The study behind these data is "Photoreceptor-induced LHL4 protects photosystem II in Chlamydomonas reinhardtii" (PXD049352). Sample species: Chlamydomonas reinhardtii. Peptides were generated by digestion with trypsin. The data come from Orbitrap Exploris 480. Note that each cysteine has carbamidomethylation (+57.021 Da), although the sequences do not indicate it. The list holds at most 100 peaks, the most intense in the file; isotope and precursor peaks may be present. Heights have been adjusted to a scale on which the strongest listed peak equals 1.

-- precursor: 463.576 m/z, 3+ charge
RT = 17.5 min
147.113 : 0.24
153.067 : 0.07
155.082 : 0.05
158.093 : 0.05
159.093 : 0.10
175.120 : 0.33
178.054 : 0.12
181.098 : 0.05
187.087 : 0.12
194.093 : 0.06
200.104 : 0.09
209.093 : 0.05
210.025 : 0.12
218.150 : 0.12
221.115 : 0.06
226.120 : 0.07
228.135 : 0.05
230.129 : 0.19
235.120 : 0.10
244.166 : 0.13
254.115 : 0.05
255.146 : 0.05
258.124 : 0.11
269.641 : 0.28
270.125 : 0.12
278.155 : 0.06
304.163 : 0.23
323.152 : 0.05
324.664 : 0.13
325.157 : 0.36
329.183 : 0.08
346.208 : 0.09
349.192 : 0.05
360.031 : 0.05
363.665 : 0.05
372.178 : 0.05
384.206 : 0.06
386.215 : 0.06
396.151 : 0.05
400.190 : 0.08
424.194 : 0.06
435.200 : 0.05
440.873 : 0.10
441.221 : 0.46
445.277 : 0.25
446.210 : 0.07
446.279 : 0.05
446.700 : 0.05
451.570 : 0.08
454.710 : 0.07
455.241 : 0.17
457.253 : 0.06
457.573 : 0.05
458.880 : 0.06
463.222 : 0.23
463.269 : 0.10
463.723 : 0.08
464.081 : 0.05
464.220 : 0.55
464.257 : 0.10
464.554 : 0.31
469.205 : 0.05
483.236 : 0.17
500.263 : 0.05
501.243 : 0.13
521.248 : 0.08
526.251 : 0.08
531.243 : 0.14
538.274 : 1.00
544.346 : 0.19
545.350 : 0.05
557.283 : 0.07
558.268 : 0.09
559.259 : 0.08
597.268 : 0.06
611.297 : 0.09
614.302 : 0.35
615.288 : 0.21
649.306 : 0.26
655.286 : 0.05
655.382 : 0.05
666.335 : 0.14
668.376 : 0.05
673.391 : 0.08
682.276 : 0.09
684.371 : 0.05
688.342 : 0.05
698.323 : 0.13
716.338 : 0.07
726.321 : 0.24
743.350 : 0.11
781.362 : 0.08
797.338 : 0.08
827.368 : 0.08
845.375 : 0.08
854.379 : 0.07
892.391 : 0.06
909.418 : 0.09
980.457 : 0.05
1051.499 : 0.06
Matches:
  RTQDGGTEVVQAK (almost certain, 99%)
PTMs: none
Formula: C56H97N19O22
Monoisotopic mass: 1387.7056 Da
Bonds covered: 10 of 12
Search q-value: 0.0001
Residues the ladder does not order: R1-Q3
Annotation: y1 = 147.11; y2 = 218.15; y3-NH3 = 329.18; y3 = 346.21; b3 = 386.22; y4 = 445.28; y4 iso1 = 446.28; precursor-H2O 3+ = 457.57; b4-H2O = 483.24; b4 = 501.24; y5 = 544.35; y5 iso1 = 545.35; y11-H2O 2+ = 557.28; b5 = 558.27; b6-H2O = 597.27; b6 = 615.29; y6-H2O = 655.38; y6 = 673.39; a7 = 688.34; b7-H2O = 698.32; b7 = 716.34; b8-H2O = 827.37; b8 = 845.38